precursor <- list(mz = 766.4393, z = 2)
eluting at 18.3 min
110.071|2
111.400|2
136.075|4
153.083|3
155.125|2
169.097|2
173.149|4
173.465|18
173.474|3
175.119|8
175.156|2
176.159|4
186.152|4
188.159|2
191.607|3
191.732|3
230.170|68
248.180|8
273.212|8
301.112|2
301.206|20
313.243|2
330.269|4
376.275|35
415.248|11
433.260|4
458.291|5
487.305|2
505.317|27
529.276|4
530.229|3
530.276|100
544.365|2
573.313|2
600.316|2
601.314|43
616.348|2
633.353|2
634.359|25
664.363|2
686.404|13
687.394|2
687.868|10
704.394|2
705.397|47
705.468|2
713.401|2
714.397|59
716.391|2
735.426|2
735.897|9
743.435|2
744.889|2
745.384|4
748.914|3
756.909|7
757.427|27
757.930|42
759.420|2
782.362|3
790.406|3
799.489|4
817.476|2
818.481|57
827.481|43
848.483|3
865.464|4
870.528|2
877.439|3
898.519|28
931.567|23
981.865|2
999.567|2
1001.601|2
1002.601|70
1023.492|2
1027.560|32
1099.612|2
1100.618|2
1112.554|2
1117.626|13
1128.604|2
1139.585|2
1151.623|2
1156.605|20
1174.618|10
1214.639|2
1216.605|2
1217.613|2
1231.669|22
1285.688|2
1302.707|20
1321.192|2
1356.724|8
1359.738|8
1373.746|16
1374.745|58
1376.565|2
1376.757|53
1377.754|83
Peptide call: [TMT6plex]-ANDAILAEEK[TMT6plex]
Match confidence: firm
Mods: a TMT 6/10/11-plex tag on the N-terminus and a TMT 6/10/11-plex tag on K10 | Molecular formula: C61[13C]8H116N14[15N]2O22 | Precursor mass error: -1.2 ppm | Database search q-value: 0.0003 | Source protein: Adenosine kinase (CTHT_0023100, G0S4P9) | Protein positions: 35-44 | Taxon: Chaetomium thermophilum | Precursor neutral mass: 1530.864 Da
Fragment annotation: [(530.276, "b3"), (1002.601, "y7"), (230.170, "cleaved tag"), (714.397, "b5"), (818.481, "y5"), (705.397, "y4"), (827.481, "b6"), (601.314, "b4"), (757.930, "p-NH3(2+)"), (376.275, "y1"), (1027.560, "b8"), (898.519, "b7"), (505.317, "y2"), (757.427, "p-H2O(2+)"), (634.359, "y3"), (931.567, "y6"), (1231.669, "y9"), (301.206, "b1"), (1156.605, "b9"), (686.404, "a5"), (1117.626, "y8"), (415.248, "b2"), (273.212, "a1"), (799.489, "a6"), (616.348, "y3-H2O"), (1139.585, "b9-NH3"), (1128.604, "a9"), (487.305, "y2-H2O"), (301.112, "internal NDA"), (1100.618, "y8-H2O isotope"), (1214.639, "y9-NH3"), (999.567, "a8"), (870.528, "a7"), (1099.612, "y8-H2O")]

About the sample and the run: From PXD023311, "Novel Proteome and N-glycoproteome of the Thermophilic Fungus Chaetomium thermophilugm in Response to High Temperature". The sample under study is from Thermochaetoides thermophila. Conditions of this sample: strain: CGMCC 3.17990; material: mycelium; medium: CCM medium; time: 3 days growth; temperature: 30, 50 and 55 °C mixed in one TMT set; fraction: 4. For digestion, trypsin was used. Spectra from Q Exactive Plus, fragmentation method HCD.